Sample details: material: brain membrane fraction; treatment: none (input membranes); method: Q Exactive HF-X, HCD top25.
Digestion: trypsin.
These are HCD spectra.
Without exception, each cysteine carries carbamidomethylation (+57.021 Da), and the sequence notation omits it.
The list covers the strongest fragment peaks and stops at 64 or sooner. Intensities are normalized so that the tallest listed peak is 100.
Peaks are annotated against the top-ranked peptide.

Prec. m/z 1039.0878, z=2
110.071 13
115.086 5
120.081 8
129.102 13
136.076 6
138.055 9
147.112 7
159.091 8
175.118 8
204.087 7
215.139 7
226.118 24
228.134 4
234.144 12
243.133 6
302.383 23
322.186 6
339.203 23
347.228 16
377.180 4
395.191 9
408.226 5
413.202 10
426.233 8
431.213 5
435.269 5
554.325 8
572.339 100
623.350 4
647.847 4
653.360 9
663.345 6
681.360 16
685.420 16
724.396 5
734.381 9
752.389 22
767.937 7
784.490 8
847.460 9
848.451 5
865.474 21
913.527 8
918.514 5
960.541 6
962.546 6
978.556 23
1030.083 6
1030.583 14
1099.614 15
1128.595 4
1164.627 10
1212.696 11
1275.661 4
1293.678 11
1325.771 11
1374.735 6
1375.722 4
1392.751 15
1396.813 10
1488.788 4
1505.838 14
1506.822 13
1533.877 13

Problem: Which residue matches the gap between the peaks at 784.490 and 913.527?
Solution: Measured gap 129.037 versus residue mass 129.043: a match to glutamate (E).

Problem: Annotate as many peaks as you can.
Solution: 147.112 = y(1); 234.144 = y(2); 347.228 = y(3); 572.339 = y(5); 685.420 = y(6); 784.490 = y(7); 913.527 = y(8); 1099.614 = y(9); 1212.696 = y(10); 1325.771 = y(11); 1396.813 = y(12); 1533.877 = y(13); 243.133 = b(2); 431.213 = b(4); 681.360 = b(6); 752.389 = b(7); 865.474 = b(8); 978.556 = b(9); 1164.627 = b(10); 1293.678 = b(11); 1392.751 = b(12); 1505.838 = b(13); 129.102 = y(1)-H2O; 554.325 = y(5)-H2O; 413.202 = b(4)-H2O; 663.345 = b(6)-H2O; 734.381 = b(7)-H2O; 847.460 = b(8)-H2O; 960.541 = b(9)-H2O; 1275.661 = b(11)-H2O; 1374.735 = b(12)-H2O; 215.139 = a(2); 653.360 = a(6); 724.396 = a(7); 1030.083 = precursor-H2O^2; 1030.583 = precursor-NH3^2; 226.118 = internal PQ; 322.186 = internal LHA; 339.203 = internal LPQ; 426.233 = internal PQLS; 435.269 = internal LHAL; 110.071 = Imm-H; 159.091 = Imm-W; 848.451 = b(8)-H2O isotope; 1375.722 = b(12)-H2O isotope; 1506.822 = b(13) isotope

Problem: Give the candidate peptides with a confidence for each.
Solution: ELSTLHALLWEVLPQLSK (secure, 99%)

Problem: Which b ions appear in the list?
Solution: b2, b4, b6, b7, b8, b9, b10, b11, b12 and b13.

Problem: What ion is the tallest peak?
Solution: m/z 572.339 is y(5): the last 5 residues (PQLSK), charge 1+.

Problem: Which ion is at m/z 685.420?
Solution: The peak at m/z 685.420 is y(6): the last 6 residues (LPQLSK), charge 1+.